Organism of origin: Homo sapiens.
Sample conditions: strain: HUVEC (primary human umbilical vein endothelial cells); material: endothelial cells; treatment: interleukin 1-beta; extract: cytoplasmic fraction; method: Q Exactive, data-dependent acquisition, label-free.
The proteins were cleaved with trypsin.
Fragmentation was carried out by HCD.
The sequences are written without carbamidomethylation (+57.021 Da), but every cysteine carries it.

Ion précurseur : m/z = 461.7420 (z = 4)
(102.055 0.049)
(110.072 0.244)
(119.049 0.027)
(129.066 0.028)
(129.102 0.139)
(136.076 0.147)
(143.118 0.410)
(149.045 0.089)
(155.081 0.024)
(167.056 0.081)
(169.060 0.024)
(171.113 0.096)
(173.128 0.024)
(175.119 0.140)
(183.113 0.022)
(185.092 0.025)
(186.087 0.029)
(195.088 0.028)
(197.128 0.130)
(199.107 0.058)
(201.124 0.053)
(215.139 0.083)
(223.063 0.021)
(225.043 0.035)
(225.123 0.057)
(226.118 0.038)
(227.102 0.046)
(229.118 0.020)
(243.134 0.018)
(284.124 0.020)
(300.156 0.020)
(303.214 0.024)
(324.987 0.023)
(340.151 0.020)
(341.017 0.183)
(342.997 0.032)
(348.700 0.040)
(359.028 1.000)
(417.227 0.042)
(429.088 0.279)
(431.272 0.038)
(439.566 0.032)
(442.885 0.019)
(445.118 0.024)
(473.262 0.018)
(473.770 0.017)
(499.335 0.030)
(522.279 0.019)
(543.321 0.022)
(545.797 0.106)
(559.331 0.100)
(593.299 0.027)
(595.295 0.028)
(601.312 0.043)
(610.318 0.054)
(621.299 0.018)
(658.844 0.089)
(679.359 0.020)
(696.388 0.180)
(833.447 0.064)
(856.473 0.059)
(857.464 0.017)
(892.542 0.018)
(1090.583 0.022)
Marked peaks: 102.055 immonium E | 110.072 immonium H | 143.118 a(2) | 171.113 b(2) | 175.119 y(1) | 284.124 internal PEG | 300.156 b(3) | 303.214 y(2) | 348.700 y(5)++ | 417.227 y(6)++ | 431.272 y(3) | 439.566 y(11)+++ | 473.770 y(7)++ | 522.279 internal HQQK | 545.797 y(9)++ | 559.331 y(4) | 601.312 y(10)-H2O++ | 610.318 y(10)++ | 621.299 internal PEGSLH | 658.844 y(11)++ | 679.359 y(5)-NH3 | 696.388 y(5) | 833.447 y(6) | 1090.583 y(9)
Putative IDs:
  GLELDPEGSLHHQQKR (almost certain)
Modifications: none; Elemental formula: C78H126N26O26; Calculated mass: 1842.9337 Da; Precursor error: +2.8 ppm; Intensity explained: 38%; Source protein: Integrin alpha-5 (ITGA5, P08648); Protein's organism: Homo sapiens; Precursor neutral mass: 1842.939 Da